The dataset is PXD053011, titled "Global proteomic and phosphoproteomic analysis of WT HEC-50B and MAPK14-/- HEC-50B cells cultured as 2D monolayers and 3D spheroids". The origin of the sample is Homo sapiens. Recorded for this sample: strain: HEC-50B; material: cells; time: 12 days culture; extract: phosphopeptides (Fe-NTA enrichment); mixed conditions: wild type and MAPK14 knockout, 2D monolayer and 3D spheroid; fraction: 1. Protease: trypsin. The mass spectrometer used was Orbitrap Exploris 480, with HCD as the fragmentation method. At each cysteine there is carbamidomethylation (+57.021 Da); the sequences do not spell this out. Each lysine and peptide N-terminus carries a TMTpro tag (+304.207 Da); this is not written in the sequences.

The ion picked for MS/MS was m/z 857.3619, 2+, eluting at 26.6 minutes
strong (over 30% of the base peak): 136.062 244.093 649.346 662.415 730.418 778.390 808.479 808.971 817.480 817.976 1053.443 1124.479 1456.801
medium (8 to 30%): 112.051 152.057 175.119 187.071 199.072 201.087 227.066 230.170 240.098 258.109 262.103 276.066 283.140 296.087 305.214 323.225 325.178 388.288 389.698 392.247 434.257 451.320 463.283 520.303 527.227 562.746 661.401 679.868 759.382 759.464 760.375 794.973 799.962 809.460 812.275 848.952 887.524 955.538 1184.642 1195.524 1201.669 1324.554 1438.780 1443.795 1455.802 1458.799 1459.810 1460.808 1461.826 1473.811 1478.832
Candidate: SAGEECDAAEGAEN
Chance of being right: 99%
Molecular formula: C60[13C]7H105N17[15N]2O31S; Intensity explained: 29%; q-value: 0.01; From protein: 14-3-3 protein theta (YWHAQ, P27348)
Identified fragments: y2 262.103 | b1 392.247 | b2 463.283 | b3 520.303 | b4 649.346 | b5 778.390 | b7 1053.443 | b8 1124.479 | b9 1195.524 | b10 1324.554 | y2-H2O 244.093 | b5-H2O 760.375 | int. AGE-H2O 240.098 | int. AGE 258.109 | tag ion 305.214